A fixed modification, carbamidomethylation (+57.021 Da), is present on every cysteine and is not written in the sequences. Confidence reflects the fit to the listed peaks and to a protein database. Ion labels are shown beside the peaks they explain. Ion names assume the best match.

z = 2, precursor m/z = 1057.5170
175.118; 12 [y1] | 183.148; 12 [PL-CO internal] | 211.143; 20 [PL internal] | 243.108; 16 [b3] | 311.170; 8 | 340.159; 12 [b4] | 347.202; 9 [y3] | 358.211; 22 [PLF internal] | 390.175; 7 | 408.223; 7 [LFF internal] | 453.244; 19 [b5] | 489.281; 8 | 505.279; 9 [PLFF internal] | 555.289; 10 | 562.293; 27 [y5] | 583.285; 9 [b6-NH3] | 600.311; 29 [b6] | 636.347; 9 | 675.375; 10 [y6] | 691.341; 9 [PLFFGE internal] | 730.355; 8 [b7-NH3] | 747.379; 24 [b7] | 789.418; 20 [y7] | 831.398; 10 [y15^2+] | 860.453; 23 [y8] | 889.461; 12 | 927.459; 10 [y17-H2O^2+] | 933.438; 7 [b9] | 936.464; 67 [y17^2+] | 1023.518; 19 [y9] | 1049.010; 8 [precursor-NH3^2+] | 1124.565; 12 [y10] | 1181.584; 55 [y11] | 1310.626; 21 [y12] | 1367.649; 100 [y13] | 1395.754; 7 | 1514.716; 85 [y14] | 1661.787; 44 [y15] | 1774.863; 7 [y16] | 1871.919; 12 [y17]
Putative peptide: GGQPLFFGEGTYANLSQTAR
Confidence: 99%
PTMs: none | Molecular formula: C94H140N26O30 | Error: -1.6 ppm | Share of listed intensity explained: 93% | Measured neutral mass: 2113.019 Da | Order not shown by the fragments: G1-Q3, S16-Q17, T18-A19

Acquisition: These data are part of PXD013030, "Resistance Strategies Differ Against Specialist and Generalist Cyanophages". Conditions of this sample: organism: Synechococcus; treatment: cyanophage infection. Proteolysis was carried out with trypsin. Fragmentation: HCD; instrument: Q Exactive.